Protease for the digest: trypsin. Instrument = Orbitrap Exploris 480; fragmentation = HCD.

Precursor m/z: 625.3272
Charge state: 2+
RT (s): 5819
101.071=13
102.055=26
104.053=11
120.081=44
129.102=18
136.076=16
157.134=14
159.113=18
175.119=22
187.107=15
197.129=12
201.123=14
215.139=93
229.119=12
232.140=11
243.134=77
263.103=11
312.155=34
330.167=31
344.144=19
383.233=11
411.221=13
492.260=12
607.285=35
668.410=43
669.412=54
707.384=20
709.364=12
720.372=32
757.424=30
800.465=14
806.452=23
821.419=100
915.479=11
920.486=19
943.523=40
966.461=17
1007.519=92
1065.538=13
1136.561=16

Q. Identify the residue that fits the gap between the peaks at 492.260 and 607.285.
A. The residue mass of aspartate (D) is 115.027, which matches the gap of 115.025.

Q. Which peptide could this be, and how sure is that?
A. LESVTLDM(+15.99)LGR, 0.99

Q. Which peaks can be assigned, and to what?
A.
y1+: 175.119
y2+: 232.140
y4+: 492.260
y5+: 607.285
y6+: 720.372
y7+: 821.419
y8+: 920.486
y9+: 1007.519
y10+: 1136.561
b2+: 243.134
b3+: 330.167
y7-CH4SO+: 757.424
y9-CH4SO+: 943.523
b3-H2O+: 312.155
b4-H2O+: 411.221
a2+: 215.139
internal SV-CO: 159.113
internal SV: 187.107
internal VT: 201.123
internal LD: 229.119
E immonium: 102.055
M immonium: 104.053

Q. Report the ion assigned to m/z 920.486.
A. The annotation at m/z 920.486 is y8+, which stands for the last 8 residues (VTLDMLGR), charge 1+.

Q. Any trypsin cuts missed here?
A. No site was missed.